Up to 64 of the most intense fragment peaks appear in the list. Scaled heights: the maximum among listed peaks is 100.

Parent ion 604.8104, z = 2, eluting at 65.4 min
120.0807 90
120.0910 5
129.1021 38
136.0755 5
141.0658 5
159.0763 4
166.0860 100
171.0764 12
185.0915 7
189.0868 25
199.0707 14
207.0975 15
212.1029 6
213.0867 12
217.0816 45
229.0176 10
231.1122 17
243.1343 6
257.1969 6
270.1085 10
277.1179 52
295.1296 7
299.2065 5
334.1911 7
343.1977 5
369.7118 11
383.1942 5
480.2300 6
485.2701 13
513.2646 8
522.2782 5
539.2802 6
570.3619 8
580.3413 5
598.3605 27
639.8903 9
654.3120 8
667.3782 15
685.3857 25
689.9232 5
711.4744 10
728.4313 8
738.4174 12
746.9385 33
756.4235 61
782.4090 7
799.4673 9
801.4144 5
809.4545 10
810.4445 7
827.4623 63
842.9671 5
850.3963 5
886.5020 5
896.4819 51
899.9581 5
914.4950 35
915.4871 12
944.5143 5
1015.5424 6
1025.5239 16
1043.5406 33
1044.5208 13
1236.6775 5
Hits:
1. KGLGEISAASEF (99%)
Modifications: none; Chemical formula: C53H85N13O19; Theoretical neutral mass: 1207.6085 Da; Mass error: -1.8 ppm; Bonds covered: 8 of 11; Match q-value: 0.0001; Source protein: Neural cell adhesion molecule 1 (NCAM1, P13591); Protein positions: 592-603; Organism: Homo sapiens; Observed mass: 1207.606 Da; Order not shown by the fragments: K1-L3, G4-E5
Identified fragments: y1 = 166.0860 | Imm-F = 120.0807 | b9 = 827.4623 | b8 = 756.4235 | y2-H2O = 277.1179 | b10-H2O = 896.4819 | SE internal = 217.0816 | b10 = 914.4950 | b11 = 1043.5406 | b6 = 598.3605 | SE-CO internal = 189.0868 | b7 = 685.3857 | b11-H2O = 1025.5239 | b7-H2O = 667.3782 | SE-H2O internal = 199.0707 | b5 = 485.2701 | b8-H2O = 738.4174 | b8-H2O^2 = 369.7118 | b9-H2O = 809.4545 | a9 = 799.4673 | a6 = 570.3619 | b11-H2O^2 = 513.2646 | a8 = 728.4313 | b9-NH3 = 810.4445 | y2 = 295.1296 | b7-H2O^2 = 334.1911 | a11 = 1015.5424 | EI internal = 243.1343 | b11^2 = 522.2782 | b3 = 299.2065 | a10 = 886.5020 | SA-H2O internal = 141.0658 | b7^2 = 343.1977 | b6-H2O = 580.3413 | SA internal = 159.0763

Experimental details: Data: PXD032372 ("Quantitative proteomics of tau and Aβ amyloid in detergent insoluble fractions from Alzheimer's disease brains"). organism=Homo sapiens. Conditions of this sample: material: frontal cortex; clinical group: Alzheimer's disease. The digesting enzyme was Lys-N. Setup: Orbitrap Eclipse, HCD.